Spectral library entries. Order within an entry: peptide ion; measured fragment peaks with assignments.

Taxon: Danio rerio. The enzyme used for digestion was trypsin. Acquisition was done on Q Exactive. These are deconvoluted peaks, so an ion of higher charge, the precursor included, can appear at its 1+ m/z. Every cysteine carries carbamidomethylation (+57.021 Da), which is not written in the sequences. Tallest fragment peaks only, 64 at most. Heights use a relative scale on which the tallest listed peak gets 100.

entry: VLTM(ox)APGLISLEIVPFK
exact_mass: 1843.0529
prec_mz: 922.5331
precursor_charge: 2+
mzs: [120.081,129.102,130.086,136.076,147.113,150.055,155.082,167.081,185.165,191.084,197.129,201.123,213.160,214.053,215.139,217.133,219.080,231.079,245.129,249.090,256.129,266.118,268.165,294.181,296.197,302.117,314.207,318.149,320.127,342.202,353.254,362.173,372.156,381.250,391.235,419.194,428.286,433.209,443.239,450.272,461.243,468.282,486.272,487.259,489.269,490.302,504.286,514.266,532.279,603.381,692.402,710.407,728.390,732.427,823.491,894.528,932.540,933.555,993.585,1045.626,1056.520,1215.721,1312.786,1383.823]
intensities: [7,5,4,3,12,5,4,4,23,4,4,3,18,8,3,6,8,5,7,26,4,5,8,8,9,3,13,7,28,4,7,6,6,8,62,8,8,12,11,7,4,9,3,4,4,11,9,7,11,3,5,17,4,5,22,4,10,5,4,7,5,7,100,14]
assignment: ["imm. F","y1-H2O","y1-NH3",null,"y1",null,"int. PG",null,"a2","int. M(ox)A-CO","int. VP","int. IS","b2",null,"int. LT","int. PF-CO","int. M(ox)A","int. TM(ox)-H2O","int. PF","int. TM(ox)",null,null,"int. PGL","y2","b3-H2O","int. TM(ox)A-H2O","b3",null,"int. TM(ox)A","int. EIV",null,"int. LTM(ox)",null,"int. PGLI","y3",null,null,"int. LTM(ox)A",null,null,"b4","b5-CH4SO",null,null,null,"y4","a5","b5-H2O","b5","y5",null,null,null,"y6",null,null,"y8",null,null,"y9",null,null,"y12","y13"]
Est. probability: 99%

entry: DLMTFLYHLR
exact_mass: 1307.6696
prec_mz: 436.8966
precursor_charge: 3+
mzs: [104.053,109.101,110.072,112.075,112.113,120.081,121.101,123.117,129.102,133.065,133.076,135.117,136.076,138.091,141.102,147.113,149.133,156.102,160.079,169.133,175.119,183.113,183.185,184.097,201.123,202.082,202.108,204.134,205.100,211.180,213.134,215.085,217.136,221.128,229.118,233.095,233.165,239.175,249.123,266.150,288.203,294.665,297.063,301.134,320.099,331.059,362.152,377.127,402.162,408.236,414.213,424.743,425.261,475.262,475.765,521.306,532.283,588.325,634.392,649.257,667.275,701.406,848.476,949.531]
intensities: [18,3,3,2,4,26,3,3,6,3,4,2,4,2,6,3,3,3,17,2,10,8,2,3,100,3,2,5,11,20,2,6,2,21,12,6,6,8,8,2,7,5,3,3,3,2,9,2,5,2,2,7,19,3,3,3,2,43,13,7,2,48,26,10]
assignment: ["imm. M",null,"imm. H",null,null,"imm. F",null,null,null,null,null,null,"imm. Y",null,null,null,null,null,null,null,"y1",null,null,null,"a2",null,null,null,"int. MT-CO",null,"y3^2","int. MT-H2O",null,"int. TF-CO","b2","int. MT",null,null,"int. TF",null,"y2","y4^2",null,null,null,null,null,null,null,"y3-NH3","int. LYH","y6^2","y3","y7^2","y7^2 isotope",null,null,"y4",null,null,null,"y5","y6","y7"]
Est. probability: 99%

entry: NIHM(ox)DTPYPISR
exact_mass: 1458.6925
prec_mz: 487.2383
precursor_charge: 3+
mzs: [101.071,102.055,110.071,115.087,120.081,129.102,130.086,136.075,147.113,157.133,158.092,169.133,173.128,175.119,183.112,183.149,185.128,185.165,197.128,200.139,201.123,211.144,213.033,215.138,221.104,228.134,229.118,233.128,236.647,244.165,245.124,261.123,262.151,347.182,350.657,365.193,375.235,400.130,454.280,455.263,472.287,483.165,501.175,563.261,586.330,627.251,631.332,635.349,664.303,676.296,683.276,684.277,693.269,710.287,728.301,732.402,760.381,781.329,789.433,807.343,825.358,860.473,873.428,1257.635]
intensities: [3,3,12,3,5,11,4,11,10,6,2,3,16,11,2,11,6,5,4,9,10,4,5,2,3,3,4,16,20,4,5,3,8,3,2,6,12,3,3,7,100,3,2,2,8,4,3,9,3,2,6,6,3,10,22,14,3,3,5,5,3,5,4,2]
assignment: [null,null,"imm. H",null,null,null,null,"imm. Y",null,null,"y1-NH3",null,"int. IS-CO","y1","int. IS-H2O","int. PI-CO",null,null,null,"a2","int. IS","int. PI",null,null,null,"b2",null,"int. PY-CO","y4^2",null,"y2-NH3","int. PY","y2","b3-H2O",null,"b3","y3","int. HM(ox)D","y4-H2O","y4-NH3","y4",null,"int. HM(ox)DT",null,null,"b5",null,"y5","b6-CH4SO",null,null,null,null,"b6-H2O","b6","y6",null,null,null,"b7-H2O","b7",null,null,null]
Est. probability: 99%